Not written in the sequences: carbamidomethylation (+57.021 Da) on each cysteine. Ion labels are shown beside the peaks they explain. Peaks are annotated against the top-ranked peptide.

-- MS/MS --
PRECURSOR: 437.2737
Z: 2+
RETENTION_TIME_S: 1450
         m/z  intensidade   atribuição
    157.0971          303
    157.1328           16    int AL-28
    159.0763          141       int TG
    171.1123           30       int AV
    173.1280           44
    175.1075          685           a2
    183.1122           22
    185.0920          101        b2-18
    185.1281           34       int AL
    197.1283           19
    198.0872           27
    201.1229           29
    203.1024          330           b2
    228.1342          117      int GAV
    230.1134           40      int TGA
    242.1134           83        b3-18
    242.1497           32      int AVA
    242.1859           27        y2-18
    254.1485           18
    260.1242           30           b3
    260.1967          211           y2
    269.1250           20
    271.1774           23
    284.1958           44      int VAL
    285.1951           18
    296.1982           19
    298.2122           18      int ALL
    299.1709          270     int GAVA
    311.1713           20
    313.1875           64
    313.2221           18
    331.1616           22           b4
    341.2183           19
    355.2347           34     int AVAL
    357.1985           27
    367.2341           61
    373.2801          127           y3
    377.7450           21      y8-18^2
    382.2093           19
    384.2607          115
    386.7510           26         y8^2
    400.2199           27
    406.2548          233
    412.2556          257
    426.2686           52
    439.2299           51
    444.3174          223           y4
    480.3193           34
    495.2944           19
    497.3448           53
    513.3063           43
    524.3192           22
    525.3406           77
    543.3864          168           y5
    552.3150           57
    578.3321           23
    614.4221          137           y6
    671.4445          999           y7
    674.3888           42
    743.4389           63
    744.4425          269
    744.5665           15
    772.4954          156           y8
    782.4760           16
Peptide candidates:
1) TTGAVALLK | firm
Formula: C39H72N10O12 | Monoisotopic mass: 872.5331 Da | Intensity explained: 65% | Precursor neutral mass: 872.533 Da | Order taken from the database: L8-K9

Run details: Organism of origin: Nicotiana benthamiana. Sample conditions: material: leaf; treatment: biotin labelling; time: 30 min; extract: streptavidin enrichment of biotinylated proteins. Protease: trypsin. Acquisition: HCD on Q Exactive.